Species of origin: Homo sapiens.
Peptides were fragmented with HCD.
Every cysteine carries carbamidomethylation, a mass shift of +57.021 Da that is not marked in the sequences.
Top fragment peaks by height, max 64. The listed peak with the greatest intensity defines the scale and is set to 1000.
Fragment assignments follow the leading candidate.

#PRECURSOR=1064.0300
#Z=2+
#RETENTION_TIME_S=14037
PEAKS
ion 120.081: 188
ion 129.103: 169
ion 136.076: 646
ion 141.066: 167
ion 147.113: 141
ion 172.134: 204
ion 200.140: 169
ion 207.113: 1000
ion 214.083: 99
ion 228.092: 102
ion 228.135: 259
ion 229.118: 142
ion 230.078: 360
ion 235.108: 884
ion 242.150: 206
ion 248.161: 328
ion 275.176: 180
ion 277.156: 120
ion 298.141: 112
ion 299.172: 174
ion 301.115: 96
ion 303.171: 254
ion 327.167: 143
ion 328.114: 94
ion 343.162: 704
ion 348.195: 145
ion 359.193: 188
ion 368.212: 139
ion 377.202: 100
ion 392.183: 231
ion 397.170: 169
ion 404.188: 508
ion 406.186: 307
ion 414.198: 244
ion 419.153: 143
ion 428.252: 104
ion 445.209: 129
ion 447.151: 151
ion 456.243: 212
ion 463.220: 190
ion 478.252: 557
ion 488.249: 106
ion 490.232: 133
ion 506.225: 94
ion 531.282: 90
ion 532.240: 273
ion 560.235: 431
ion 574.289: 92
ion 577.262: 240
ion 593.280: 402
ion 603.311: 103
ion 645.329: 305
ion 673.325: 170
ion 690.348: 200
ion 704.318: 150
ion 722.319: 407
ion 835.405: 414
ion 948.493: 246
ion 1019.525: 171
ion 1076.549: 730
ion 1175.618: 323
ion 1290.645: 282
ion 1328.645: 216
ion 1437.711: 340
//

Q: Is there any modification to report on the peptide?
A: No, none to report.

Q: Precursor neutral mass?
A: In daltons, 2126.045, from (m/z − 1.00728) × 2.

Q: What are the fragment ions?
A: {"147.113": "y1 +K", "248.161": "y2 +T", "377.202": "y3 +E", "478.252": "y4 +T", "593.280": "y5 +D", "722.319": "y6 +E", "835.405": "y7 +L", "948.493": "y8 +L", "1019.525": "y9 +A", "1076.549": "y10 +G", "1175.618": "y11 +V", "1290.645": "y12 +D", "1437.711": "y13 +F", "235.108": "b2 +AY", "348.195": "b3 +L", "463.220": "b4 +D", "577.262": "b5 +N", "690.348": "b6 +I", "129.103": "y1-18", "359.193": "y3-18", "704.318": "y6-18", "445.209": "b4-18", "560.235": "b5-17", "673.325": "b6-17", "207.113": "a2", "200.140": "internal NI-28", "228.135": "internal NI", "229.118": "internal LD", "230.078": "internal DN", "242.150": "internal GAL", "277.156": "internal YL", "343.162": "internal LDN", "392.183": "internal YLD", "456.243": "internal LDNI", "490.232": "internal DNIF", "506.225": "internal YLDN", "120.081": "imm F", "136.076": "imm Y"}

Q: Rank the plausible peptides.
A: AYLDNIFDVGALLEDTETK
Est. probability: 0.99

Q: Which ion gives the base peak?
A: m/z 207.113 corresponds to a2, i.e. the first 2 residues (AY), charge 1+, minus CO.

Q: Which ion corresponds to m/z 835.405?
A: m/z 835.405 is identified as y7, representing the last 7 residues (LEDTETK), charge 1+.

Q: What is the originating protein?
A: Formin-like protein 1 (FMNL1, O95466), residues 376 to 394.